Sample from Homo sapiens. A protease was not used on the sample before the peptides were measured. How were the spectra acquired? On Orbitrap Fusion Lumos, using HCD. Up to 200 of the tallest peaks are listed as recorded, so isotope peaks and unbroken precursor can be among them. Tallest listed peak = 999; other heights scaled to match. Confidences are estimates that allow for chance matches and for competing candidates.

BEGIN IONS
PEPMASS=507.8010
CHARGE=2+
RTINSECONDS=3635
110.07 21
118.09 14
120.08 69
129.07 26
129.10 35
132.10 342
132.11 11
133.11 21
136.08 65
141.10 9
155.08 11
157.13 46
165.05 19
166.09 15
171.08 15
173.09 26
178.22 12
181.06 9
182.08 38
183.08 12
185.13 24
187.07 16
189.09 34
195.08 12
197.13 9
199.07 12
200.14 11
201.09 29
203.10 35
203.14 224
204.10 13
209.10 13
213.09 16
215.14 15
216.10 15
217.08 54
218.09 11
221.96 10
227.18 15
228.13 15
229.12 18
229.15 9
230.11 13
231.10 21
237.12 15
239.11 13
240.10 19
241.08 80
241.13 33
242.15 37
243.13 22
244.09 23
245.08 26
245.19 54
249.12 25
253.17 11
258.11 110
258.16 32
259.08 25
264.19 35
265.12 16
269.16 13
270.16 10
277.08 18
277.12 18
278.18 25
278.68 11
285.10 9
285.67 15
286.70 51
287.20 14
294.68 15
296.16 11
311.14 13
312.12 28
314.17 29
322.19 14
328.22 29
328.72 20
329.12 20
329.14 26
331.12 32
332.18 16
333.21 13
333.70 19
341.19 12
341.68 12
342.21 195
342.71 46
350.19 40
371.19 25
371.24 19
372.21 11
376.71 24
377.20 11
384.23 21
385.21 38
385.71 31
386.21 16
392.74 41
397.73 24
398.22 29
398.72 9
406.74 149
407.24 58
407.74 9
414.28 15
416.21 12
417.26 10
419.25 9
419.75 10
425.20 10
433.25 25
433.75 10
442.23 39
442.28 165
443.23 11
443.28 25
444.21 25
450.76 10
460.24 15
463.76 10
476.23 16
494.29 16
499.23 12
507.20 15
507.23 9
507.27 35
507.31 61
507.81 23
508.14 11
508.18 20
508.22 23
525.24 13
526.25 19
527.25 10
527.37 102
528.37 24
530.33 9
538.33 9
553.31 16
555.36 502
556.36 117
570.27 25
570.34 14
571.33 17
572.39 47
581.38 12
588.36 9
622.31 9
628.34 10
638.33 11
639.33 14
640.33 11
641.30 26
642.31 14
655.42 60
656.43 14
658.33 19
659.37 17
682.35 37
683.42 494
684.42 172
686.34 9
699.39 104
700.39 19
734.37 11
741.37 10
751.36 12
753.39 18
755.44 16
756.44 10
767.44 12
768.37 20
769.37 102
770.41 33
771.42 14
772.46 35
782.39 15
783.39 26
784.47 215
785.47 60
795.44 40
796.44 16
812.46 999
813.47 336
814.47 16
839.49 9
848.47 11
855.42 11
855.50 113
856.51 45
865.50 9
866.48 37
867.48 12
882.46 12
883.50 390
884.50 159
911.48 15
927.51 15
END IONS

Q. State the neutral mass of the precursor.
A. 1013.587 Da, the result of (m/z minus 1.00728) times 2.

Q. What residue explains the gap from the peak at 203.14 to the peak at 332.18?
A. Measured gap 129.04 versus residue mass 129.04: a match to glutamate (E).

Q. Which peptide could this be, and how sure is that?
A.
- TRLAIQEAL 99%

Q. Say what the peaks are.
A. 132.10 -> y1; 133.11 -> y1 isotope; 173.09 -> internal EA-28; 183.08 -> internal EA-18; 185.13 -> y2-18; 201.09 -> internal EA; 203.14 -> y2; 230.11 -> internal QE-28; 240.10 -> internal QE-18; 241.13 -> b2-17; 242.15 -> internal IQ; 258.11 -> internal QE; 258.16 -> b2; 278.18 -> b5^2; 278.68 -> b5^2 isotope; 311.14 -> internal QEA-18; 314.17 -> y3-18; 329.14 -> internal QEA; 332.18 -> y3; 333.21 -> b6-18^2; 333.70 -> b6-17^2; 342.21 -> b6^2; 342.71 -> b6^2 isotope; 371.19 -> internal IQE; 371.24 -> b3; 397.73 -> b7-18^2; 398.22 -> b7-17^2; 398.72 -> b7-17^2 isotope; 406.74 -> b7^2; 407.24 -> b7^2 isotope; 407.74 -> b7^2 2nd isotope; 414.28 -> a4; 433.25 -> b8-18^2; 433.75 -> b8-18^2 isotope; 442.23 -> y4-18; 442.28 -> b4; 443.23 -> y4-18 isotope; 443.28 -> b4 isotope; 460.24 -> y4; 527.37 -> a5; 528.37 -> a5 isotope; 538.33 -> b5-17; 555.36 -> b5; 556.36 -> b5 isotope; 655.42 -> a6; 656.43 -> a6 isotope; 683.42 -> b6; 684.42 -> b6 isotope; 784.47 -> a7; 785.47 -> a7 isotope; 795.44 -> b7-17; 796.44 -> b7-17 isotope; 812.46 -> b7; 813.47 -> b7 isotope; 814.47 -> b7 2nd isotope; 855.50 -> a8; 856.51 -> a8 isotope; 883.50 -> b8; 884.50 -> b8 isotope

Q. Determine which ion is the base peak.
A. m/z 812.46 is b7: the first 7 residues (TRLAIQE), charge 1+.

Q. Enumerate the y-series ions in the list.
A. y1, y2, y3 and y4.

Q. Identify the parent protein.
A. Proteasome adapter and scaffold protein ECM29 (ECPAS, Q5VYK3), residues 455 to 463.